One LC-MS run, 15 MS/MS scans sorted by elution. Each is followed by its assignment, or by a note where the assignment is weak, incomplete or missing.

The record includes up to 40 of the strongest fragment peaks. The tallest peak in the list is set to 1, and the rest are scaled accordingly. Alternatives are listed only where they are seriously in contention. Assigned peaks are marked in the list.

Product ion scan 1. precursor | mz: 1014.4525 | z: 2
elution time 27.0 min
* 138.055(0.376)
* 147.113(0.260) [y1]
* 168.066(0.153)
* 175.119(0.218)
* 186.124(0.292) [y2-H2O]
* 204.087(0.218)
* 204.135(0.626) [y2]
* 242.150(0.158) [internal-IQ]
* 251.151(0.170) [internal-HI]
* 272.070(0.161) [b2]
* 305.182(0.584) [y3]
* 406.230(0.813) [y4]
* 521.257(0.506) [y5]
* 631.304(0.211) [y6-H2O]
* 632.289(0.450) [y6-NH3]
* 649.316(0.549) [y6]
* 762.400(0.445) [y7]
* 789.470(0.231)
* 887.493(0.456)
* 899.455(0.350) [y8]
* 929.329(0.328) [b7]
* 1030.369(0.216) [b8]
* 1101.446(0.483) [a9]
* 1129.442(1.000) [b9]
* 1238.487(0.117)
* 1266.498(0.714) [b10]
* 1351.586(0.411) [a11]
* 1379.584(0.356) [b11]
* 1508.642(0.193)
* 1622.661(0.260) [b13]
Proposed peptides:
#1 C(+57.02)Q(-17.03)EPC(+57.02)RDTVHIQDTTGK	75%
Observed mass: 2026.890 Da

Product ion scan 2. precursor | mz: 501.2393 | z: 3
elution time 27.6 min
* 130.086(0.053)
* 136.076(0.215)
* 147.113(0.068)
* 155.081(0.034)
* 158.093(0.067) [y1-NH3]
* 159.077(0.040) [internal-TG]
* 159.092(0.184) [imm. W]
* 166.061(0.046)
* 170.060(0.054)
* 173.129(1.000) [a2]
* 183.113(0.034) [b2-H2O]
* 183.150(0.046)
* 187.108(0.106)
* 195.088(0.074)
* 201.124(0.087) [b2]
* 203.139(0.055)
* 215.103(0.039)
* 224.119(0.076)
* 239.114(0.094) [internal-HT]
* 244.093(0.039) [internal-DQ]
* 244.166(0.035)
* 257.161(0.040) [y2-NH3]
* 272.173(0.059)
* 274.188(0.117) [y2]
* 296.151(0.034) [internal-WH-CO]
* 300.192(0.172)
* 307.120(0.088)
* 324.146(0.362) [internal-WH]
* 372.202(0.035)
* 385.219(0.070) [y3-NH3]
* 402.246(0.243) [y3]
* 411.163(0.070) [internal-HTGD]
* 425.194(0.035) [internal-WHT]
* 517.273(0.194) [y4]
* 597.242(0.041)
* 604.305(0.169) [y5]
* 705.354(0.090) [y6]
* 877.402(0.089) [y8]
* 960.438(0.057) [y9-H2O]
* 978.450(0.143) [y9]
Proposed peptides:
#1 SLWHTGDTSDQVR	99%
Modifications: none | Formula: C63H96N20O23 | Monoisotopic mass: 1500.6957 Da | Share of listed intensity explained: 72% | Taxon: Equus caballus | Observed mass: 1500.696 Da | Cleavage: one end was not made by the enzyme | Stretches of unproven order: S1-L2, W3-H4, G6-D7, V12-R13

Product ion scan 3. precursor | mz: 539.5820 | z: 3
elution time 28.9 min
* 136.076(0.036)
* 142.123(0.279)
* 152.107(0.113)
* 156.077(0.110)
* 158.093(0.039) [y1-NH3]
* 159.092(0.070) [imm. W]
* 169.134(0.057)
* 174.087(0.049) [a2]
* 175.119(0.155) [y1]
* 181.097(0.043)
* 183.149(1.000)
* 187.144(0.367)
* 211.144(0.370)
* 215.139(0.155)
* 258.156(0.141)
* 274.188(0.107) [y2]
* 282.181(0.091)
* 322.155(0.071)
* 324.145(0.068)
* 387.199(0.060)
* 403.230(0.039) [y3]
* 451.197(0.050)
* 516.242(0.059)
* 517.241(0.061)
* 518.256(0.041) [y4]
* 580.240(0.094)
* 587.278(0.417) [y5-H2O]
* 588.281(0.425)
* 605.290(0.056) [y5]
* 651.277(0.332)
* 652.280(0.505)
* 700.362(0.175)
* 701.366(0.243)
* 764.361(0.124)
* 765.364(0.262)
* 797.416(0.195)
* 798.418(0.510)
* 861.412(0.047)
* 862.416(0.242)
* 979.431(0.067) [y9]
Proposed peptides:
#1 NSLWHTGDTSDQ(+0.98)VR	85%
Modifications: deamidation on Q12 | Formula: C67H101N21O26 | Monoisotopic mass: 1615.7227 Da | Share of listed intensity explained: 14% | Taxon: Equus caballus | Observed mass: 1615.724 Da | Stretches of unproven order: N1-H5, T6-T9

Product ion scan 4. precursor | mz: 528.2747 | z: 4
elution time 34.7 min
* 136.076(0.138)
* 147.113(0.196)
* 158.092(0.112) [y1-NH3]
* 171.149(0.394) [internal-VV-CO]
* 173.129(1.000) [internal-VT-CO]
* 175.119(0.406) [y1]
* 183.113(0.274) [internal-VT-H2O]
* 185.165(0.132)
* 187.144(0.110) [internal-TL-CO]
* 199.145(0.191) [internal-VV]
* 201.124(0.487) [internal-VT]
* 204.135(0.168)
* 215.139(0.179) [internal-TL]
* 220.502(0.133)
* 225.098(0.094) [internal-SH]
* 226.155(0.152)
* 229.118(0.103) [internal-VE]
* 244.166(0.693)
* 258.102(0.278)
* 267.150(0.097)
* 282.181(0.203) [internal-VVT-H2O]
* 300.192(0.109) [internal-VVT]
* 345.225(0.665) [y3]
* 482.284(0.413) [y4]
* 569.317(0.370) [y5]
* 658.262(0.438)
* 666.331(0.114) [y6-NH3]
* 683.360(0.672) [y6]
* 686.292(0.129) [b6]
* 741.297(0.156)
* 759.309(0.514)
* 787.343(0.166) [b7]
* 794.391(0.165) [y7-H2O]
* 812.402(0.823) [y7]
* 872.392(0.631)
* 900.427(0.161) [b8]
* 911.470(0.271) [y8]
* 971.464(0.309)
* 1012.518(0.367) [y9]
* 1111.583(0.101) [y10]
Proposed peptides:
#1 M(+15.99)RPSTD(-18.01)TLVVTVENSHGLR	40%
#2 M(+15.99)RPS(-18.01)TDTLVVTVENSHGLR	15%
#3 M(+15.99)RPST(-18.01)DTLVVTVENSHGLR	15%
#4 MRP(+15.99)STD(-18.01)TLVVTVENSHGLR	10%
Taxon: Equus caballus | Observed mass: 2109.070 Da

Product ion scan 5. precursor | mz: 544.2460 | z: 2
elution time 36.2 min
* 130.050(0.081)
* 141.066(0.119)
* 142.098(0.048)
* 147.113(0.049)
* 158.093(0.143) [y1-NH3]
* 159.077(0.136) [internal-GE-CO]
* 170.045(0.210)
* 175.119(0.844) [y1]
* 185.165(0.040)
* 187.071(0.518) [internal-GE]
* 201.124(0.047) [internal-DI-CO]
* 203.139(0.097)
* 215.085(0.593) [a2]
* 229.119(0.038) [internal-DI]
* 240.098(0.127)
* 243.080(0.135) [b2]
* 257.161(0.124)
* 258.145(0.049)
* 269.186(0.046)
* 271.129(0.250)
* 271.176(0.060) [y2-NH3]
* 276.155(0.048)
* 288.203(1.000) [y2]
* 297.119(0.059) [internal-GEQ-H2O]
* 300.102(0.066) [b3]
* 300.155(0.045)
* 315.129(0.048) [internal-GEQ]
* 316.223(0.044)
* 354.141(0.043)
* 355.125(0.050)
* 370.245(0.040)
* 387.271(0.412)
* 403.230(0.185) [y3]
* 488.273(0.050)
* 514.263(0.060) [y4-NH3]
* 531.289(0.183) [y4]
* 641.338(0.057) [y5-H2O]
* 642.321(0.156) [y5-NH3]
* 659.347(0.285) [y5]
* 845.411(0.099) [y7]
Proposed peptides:
#1 C(+39.99)VGEQQDIR	75%
Observed mass: 1086.477 Da

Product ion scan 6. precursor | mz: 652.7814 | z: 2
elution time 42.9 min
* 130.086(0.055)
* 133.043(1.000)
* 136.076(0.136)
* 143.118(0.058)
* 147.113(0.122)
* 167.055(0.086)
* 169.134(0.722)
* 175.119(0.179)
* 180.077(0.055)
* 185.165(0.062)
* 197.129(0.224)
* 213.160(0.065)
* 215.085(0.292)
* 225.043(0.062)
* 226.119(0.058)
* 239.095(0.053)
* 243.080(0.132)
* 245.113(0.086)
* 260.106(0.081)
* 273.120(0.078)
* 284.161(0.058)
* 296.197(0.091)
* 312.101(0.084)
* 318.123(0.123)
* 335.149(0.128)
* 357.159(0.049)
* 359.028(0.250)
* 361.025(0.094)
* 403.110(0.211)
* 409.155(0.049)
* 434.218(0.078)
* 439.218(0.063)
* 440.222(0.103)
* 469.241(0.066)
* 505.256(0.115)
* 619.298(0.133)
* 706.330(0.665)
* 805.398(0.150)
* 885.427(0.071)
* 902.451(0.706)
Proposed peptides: no reliable match
Observed mass: 1303.548 Da

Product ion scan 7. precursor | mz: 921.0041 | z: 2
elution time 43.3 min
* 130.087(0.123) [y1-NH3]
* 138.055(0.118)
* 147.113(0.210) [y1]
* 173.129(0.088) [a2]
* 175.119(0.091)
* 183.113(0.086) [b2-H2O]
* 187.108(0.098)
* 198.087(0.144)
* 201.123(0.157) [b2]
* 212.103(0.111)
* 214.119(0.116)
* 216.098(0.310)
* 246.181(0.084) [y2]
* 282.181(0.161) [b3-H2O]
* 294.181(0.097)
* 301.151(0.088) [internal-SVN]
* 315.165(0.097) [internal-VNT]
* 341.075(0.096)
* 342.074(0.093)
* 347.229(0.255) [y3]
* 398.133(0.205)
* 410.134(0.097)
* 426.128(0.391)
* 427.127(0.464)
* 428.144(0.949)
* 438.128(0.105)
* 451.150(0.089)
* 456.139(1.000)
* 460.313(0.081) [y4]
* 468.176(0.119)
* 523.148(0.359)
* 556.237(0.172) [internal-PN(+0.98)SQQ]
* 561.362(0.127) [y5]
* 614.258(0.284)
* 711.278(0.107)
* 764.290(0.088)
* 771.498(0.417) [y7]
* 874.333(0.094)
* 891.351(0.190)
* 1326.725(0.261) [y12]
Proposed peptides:
#1 LSVNTPN(+0.98)SQQPLTITVK	50%
#2 LSVNTPNSQQ(+0.98)PLTITVK	25%
#3 LSVNTPNSQ(+0.98)QPLTITVK	20%
Taxon: Equus caballus | Observed mass: 1839.994 Da

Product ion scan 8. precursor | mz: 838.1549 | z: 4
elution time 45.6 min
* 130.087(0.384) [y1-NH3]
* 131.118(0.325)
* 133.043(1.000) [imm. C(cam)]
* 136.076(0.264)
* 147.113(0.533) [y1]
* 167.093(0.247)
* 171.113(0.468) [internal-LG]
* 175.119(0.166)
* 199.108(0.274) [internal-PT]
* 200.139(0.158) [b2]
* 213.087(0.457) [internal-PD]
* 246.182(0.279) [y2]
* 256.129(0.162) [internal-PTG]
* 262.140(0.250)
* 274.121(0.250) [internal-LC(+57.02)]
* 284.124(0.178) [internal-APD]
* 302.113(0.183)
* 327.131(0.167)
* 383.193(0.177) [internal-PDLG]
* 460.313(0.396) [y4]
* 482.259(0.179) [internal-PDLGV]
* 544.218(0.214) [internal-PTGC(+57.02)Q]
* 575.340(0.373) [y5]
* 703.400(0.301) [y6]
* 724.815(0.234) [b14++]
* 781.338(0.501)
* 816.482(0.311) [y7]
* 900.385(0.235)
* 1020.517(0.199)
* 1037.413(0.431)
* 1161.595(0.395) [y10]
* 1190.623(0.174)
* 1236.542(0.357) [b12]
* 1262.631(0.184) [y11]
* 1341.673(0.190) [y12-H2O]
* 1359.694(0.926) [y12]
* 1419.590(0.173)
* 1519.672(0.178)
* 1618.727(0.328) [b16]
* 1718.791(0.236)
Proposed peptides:
#1 KAPDAGGC(+57.02)VH(+57.02)ADPDLGVLC(+57.02)PTGC(+57.02)QLQDTLVK	15%
#2 (+57.02)-KAPDAGGC(+57.02)VHADPDLGVLC(+57.02)PTGC(+57.02)QLQDTLVK	15%
Observed mass: 3348.590 Da

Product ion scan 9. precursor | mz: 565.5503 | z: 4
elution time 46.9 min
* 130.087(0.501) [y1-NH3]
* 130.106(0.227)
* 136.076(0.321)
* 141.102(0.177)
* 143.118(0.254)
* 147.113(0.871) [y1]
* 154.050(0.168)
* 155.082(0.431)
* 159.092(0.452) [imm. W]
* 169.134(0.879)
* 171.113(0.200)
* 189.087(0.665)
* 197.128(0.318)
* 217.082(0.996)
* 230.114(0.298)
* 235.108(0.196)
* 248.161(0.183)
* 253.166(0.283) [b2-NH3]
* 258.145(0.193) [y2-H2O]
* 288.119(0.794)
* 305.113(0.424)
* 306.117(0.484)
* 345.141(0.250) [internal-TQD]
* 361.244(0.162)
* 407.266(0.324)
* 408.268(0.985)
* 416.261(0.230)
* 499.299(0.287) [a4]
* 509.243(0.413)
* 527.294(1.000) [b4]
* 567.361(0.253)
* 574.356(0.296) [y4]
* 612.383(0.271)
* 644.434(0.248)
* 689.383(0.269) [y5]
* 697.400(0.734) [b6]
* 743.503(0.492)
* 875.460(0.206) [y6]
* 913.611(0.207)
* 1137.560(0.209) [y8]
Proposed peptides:
#1 LREQLGPVTQDFWDK(+57.02)LEK	35%
Observed mass: 2258.172 Da

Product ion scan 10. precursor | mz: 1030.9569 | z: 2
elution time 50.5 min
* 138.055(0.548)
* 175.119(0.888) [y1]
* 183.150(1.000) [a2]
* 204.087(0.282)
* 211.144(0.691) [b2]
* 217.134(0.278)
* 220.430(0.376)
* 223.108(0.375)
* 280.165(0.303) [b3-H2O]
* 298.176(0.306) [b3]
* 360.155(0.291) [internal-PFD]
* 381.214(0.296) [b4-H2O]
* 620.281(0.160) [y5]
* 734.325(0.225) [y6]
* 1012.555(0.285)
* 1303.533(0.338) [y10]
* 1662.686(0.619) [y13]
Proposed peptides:
#1 PLSTPFDNEYYNGLC(+57.02)DR	90%
Modifications: carbamidomethylation on C15 | Formula: C90H129N23O31S | Monoisotopic mass: 2059.8946 Da | Share of listed intensity explained: 70% | Taxon: Equus caballus | Observed mass: 2059.899 Da | Cleavage: one end was not made by the enzyme | Stretches of unproven order: P1-L2, P5-D7, N8-Y11, G13-D16

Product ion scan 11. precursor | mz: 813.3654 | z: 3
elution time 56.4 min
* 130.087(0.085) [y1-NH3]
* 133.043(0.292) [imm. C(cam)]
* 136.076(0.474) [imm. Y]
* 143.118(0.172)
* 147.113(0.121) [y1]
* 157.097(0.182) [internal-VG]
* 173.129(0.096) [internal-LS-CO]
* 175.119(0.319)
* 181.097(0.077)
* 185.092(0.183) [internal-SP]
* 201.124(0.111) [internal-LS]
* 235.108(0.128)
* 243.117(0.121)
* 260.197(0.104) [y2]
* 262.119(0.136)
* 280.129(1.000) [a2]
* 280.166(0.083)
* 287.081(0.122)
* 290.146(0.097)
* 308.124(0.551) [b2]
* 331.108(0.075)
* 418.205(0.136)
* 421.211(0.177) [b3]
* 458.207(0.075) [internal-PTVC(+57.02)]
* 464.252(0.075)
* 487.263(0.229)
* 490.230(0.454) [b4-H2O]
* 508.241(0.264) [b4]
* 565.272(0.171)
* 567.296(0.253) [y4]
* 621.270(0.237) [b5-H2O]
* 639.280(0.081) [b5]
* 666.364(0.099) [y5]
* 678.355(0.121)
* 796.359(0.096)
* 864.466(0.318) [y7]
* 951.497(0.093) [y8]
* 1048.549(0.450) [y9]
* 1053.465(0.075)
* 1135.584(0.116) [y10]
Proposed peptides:
#1 (+57.02)-SYLSMVGSC(+57.02)C(+57.02)TSPSPTVC(+57.02)FLK	70%
Observed mass: 2437.074 Da

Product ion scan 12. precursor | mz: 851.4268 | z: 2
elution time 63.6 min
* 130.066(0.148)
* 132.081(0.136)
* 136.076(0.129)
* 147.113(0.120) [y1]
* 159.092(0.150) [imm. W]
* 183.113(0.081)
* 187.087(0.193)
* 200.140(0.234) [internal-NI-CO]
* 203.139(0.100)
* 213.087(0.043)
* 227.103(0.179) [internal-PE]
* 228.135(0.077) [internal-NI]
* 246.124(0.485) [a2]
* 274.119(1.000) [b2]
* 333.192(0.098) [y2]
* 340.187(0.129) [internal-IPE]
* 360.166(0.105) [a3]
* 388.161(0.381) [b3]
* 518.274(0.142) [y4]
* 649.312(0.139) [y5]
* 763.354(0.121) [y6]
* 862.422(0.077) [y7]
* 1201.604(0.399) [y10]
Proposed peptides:
#1 SWNIPELVNMGQWK	99%
Modifications: none | Formula: C78H116N20O21S | Monoisotopic mass: 1700.8345 Da | Share of listed intensity explained: 82% | Taxon: Equus caballus | Observed mass: 1700.839 Da | Cleavage: one end was not made by the enzyme | Stretches of unproven order: S1-W2, P5-L7, G11-Q12

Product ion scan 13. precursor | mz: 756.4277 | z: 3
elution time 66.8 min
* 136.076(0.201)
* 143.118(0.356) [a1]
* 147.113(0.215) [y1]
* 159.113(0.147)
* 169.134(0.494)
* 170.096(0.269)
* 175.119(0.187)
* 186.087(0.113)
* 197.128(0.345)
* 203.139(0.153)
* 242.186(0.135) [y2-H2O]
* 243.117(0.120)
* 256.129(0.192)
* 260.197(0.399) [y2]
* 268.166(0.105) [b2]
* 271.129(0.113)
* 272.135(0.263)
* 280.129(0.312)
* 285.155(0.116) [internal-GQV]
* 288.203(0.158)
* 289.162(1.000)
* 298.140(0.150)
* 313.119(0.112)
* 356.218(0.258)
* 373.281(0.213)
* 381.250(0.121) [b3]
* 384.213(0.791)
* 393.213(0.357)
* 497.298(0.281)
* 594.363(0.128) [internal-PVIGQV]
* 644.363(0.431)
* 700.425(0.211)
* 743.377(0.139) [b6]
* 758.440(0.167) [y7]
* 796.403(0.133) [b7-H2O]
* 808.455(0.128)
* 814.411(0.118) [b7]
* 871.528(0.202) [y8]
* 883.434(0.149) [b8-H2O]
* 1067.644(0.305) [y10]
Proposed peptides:
#1 (+57.02)-IPITC(+57.02)TASVSLPVIGQVVDLK	40%
Observed mass: 2266.261 Da

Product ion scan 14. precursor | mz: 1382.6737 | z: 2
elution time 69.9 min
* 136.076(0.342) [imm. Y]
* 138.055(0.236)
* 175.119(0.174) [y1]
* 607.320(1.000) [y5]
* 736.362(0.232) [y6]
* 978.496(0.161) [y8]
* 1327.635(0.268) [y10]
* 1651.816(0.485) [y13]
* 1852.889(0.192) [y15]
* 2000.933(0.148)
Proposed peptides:
#1 ASYSGVSLFSNPVQYWEIQ(+0.98)PSTFR	90%
Modifications: deamidation on Q19 | Formula: C128H182N30O39 | Monoisotopic mass: 2763.3180 Da | Share of listed intensity explained: 88% | Taxon: Equus caballus | Observed mass: 2763.333 Da | Stretches of unproven order: A1-F9, S10-N11, P12-Q14, Y15-W16, E17-I18, P20-F23

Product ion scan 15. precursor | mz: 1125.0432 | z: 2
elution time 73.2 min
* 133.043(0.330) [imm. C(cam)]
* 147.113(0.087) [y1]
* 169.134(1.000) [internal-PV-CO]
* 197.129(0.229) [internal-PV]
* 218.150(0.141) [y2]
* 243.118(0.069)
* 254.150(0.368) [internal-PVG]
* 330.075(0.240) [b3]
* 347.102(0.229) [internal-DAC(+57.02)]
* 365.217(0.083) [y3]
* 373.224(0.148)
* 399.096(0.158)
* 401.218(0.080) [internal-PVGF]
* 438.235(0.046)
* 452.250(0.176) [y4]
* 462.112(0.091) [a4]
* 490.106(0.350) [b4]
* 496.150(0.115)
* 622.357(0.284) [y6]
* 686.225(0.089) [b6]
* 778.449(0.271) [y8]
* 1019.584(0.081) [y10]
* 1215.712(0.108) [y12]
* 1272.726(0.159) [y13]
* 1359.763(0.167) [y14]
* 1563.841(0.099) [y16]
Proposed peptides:
#1 C(+39.99)DAC(+57.02)PVGFSGPVLQGVGISFAK	70%
Observed mass: 2248.072 Da

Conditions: Sample organism: Equus caballus. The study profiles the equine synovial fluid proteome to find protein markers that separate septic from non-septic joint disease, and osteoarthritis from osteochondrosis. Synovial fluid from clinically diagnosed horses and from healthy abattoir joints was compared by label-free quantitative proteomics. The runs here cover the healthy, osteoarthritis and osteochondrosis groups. Conditions of this sample: material: synovial fluid; health: healthy; collection: post mortem, abattoir; extract: ProteoMiner low-abundance protein enrichment, on-bead tryptic digest. Protein digestion was performed with trypsin. The mass spectrometer was Q Exactive.